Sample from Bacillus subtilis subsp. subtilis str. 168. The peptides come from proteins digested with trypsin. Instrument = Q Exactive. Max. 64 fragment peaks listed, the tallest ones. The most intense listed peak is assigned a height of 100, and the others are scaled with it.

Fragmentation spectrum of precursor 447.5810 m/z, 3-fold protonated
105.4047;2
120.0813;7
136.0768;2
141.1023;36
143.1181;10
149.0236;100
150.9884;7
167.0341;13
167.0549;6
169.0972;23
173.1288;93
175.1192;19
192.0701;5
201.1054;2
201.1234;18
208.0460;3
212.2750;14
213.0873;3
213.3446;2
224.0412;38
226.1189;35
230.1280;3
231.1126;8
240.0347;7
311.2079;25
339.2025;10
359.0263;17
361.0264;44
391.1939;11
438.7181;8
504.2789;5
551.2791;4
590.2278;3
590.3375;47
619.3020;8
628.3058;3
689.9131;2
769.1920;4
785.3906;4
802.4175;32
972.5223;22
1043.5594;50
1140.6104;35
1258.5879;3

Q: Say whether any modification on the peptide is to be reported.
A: Negative.

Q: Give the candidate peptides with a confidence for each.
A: SLPAGIPDGTTRR (0.99)

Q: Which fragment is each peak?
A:
internal PA-CO	141.10
internal PA	169.10
a2	173.13
y1	175.12
b2	201.12
internal PD	213.09
internal PAG	226.12
internal LPAG	339.20
internal PAGIPD	551.28
y5	590.34
internal PDGTTR	628.31
y7-NH3	785.39
y7	802.42
y9	972.52
y10	1043.56
y11	1140.61

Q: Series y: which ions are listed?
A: y1, y5, y7, y9, y10 and y11.

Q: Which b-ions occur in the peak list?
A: b2.